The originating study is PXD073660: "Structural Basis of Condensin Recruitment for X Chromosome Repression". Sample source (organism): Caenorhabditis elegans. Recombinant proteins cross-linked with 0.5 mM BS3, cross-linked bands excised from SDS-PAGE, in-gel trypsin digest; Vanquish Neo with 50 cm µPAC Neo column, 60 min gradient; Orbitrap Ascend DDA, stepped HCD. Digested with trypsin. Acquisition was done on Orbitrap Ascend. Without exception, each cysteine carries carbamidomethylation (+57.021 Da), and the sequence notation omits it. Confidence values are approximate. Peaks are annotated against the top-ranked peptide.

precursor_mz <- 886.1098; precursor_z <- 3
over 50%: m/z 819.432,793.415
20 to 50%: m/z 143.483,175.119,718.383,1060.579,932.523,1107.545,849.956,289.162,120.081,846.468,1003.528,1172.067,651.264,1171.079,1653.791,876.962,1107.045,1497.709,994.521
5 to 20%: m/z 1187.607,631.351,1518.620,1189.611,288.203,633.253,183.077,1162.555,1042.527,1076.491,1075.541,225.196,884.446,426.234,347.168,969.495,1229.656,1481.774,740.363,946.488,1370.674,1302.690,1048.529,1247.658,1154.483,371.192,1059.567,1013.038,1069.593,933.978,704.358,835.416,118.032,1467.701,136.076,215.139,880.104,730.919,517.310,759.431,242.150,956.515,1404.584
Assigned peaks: 175.119: y1 +R | 288.203: y2 +L | 517.310: y4 +QT | 631.351: y5 +N | 718.383: y6 +S | 819.432: y7 +T | 932.523: y8 +L | 1060.579: y9 +Q | 1189.611: y10 +E | 1302.690: y11 +L | 1003.528: y17 2+ | 651.264: b6 | 1467.701: b13 | 994.521: y17-H2O 2+ | 633.253: b6-H2O | 880.104: precursor-H2O 3+ | 371.192: int LEQ | 704.358: int P[Oxidation]SIQYV | 136.076: imm Y
Peptide call: TDSLSM[Oxidation]P[Oxidation]SIQYVLEQLTSNQTLR
Estimated confidence: tentative
Competing matches: none close